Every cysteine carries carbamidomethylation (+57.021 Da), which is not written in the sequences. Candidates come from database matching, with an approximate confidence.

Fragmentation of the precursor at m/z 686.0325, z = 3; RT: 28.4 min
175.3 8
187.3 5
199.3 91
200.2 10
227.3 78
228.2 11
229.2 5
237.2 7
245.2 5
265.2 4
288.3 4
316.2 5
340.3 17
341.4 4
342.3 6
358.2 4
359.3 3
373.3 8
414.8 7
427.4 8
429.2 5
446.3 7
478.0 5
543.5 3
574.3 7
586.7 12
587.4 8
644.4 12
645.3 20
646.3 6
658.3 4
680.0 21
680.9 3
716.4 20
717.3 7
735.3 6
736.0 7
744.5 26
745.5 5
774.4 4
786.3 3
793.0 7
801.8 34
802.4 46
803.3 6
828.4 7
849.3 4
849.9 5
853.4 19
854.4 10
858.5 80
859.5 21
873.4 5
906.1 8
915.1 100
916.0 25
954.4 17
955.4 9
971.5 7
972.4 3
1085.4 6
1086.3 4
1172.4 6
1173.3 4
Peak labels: 373.3 is y3, 414.8 is y8++, 644.4 is y6, 680.0 is precursor-H2O+++, 786.3 is b7, 793.0 is b15++, 828.4 is y8
Best hit: TLQSQLDLLTDPSATVPEK (60%); alternatively something unlisted (40%)

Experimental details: Organisms in this study: Drosophila melanogaster and Homo sapiens. Sample details: strain: S2. Peptides were produced with trypsin as the protease. Run on Orbitrap Fusion. Fragment tolerance: 0.5 m/z.